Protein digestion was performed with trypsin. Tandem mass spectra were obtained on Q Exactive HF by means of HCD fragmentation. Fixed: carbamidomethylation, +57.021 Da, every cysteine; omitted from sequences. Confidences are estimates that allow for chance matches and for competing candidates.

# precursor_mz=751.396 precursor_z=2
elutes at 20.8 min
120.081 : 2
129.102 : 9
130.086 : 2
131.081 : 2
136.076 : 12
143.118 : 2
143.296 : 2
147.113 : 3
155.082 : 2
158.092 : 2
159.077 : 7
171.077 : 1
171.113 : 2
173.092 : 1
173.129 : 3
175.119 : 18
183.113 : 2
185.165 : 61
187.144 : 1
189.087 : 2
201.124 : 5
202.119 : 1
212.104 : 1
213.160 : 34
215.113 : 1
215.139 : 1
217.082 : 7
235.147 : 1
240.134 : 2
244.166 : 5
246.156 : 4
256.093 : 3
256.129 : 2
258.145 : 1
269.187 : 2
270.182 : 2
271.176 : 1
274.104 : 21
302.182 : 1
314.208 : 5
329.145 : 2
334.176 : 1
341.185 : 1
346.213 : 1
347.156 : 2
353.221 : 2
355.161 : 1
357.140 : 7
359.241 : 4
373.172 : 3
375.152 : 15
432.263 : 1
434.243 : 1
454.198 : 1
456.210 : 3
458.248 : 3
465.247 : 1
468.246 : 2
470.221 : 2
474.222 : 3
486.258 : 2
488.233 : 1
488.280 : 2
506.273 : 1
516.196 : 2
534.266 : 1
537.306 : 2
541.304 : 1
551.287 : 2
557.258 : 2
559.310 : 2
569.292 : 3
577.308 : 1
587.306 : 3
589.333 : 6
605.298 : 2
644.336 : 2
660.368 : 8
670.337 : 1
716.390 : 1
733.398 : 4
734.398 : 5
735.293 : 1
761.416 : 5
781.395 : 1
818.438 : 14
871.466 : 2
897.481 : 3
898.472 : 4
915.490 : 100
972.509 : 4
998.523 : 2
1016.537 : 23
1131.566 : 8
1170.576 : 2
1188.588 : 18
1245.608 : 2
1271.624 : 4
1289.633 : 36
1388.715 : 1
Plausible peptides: {"IVTGDTPGTATEIAR": "almost certain"}
Modified residues: none | Molecular formula: C63H108N18O24 | Bond coverage: 14 of 14 | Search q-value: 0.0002 | Neutral mass: 1500.777 Da
Ions assigned: 175.119 y1, 246.156 y2, 359.241 y3, 488.280 y4, 589.333 y5, 660.368 y6, 761.416 y7, 818.438 y8, 915.490 y9, 458.248 y9(2+), 1016.537 y10, 1131.566 y11, 1188.588 y12, 1289.633 y13, 1388.715 y14, 213.160 b2, 314.208 b3, 486.258 b5, 587.306 b6, 158.092 y1-NH3, 897.481 y9-H2O, 898.472 y9-NH3, 998.523 y10-H2O, 1170.576 y12-H2O, 1271.624 y13-H2O, 353.221 b4-H2O, 468.246 b5-H2O, 569.292 b6-H2O, 185.165 a2, 559.310 a6, 131.081 TG-CO internal, 155.082 PG internal, 159.077 TG internal, 173.092 TA internal, 173.129 VT-CO internal, 183.113 VT-H2O internal, 189.087 DT-CO internal, 201.124 VT internal, 217.082 DT internal, 240.134 VTG-H2O internal, 256.093 TGD-H2O internal, 256.129 TPG internal, 258.145 VTG internal, 274.104 TGD internal, 373.172 VTGD internal, 375.152 TGDT internal, 557.258 PGTATE internal